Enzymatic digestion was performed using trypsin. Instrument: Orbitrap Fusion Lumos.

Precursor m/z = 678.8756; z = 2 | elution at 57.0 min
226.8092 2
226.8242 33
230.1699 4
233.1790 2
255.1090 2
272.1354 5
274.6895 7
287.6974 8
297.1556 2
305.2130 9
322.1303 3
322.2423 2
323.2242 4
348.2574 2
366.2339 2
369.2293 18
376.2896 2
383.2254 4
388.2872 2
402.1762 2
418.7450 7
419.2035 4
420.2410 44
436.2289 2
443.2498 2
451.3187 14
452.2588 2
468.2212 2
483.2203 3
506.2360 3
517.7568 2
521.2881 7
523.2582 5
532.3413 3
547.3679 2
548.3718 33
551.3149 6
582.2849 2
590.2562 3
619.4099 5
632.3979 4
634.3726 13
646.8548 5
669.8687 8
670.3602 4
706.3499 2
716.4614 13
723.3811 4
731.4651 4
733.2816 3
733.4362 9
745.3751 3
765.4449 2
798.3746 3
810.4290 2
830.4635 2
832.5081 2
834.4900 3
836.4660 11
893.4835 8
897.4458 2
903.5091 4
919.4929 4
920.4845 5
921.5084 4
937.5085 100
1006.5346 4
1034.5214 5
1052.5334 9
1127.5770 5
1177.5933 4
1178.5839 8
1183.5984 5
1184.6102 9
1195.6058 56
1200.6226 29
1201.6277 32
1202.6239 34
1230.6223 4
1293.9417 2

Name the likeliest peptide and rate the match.
[TMTpro]-N[Deamidated]TIVTSFNR [0.99]

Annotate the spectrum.
272.1354 y2-NH3, 305.2130 tag ion, 419.2035 y3-NH3, 420.2410 b1, 436.2289 y3, 506.2360 y4-NH3, 521.2881 b2, 523.2582 y4, 634.3726 b3, 669.8687 parent-H2O²⁺, 670.3602 parent-NH3²⁺, 706.3499 y6-NH3, 723.3811 y6, 733.4362 b4, 834.4900 b5, 836.4660 y7, 903.5091 b6-H2O, 919.4929 y8-H2O, 920.4845 y8-NH3, 921.5084 b6, 937.5085 y8

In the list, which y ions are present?
y3, y4, y6, y7 and y8.

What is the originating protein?
Aconitate hydratase A (leuC, Q6MJJ3), residues 443 to 451.

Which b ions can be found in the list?
b1, b2, b3, b4, b5 and b6.

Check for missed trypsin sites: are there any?
There are none.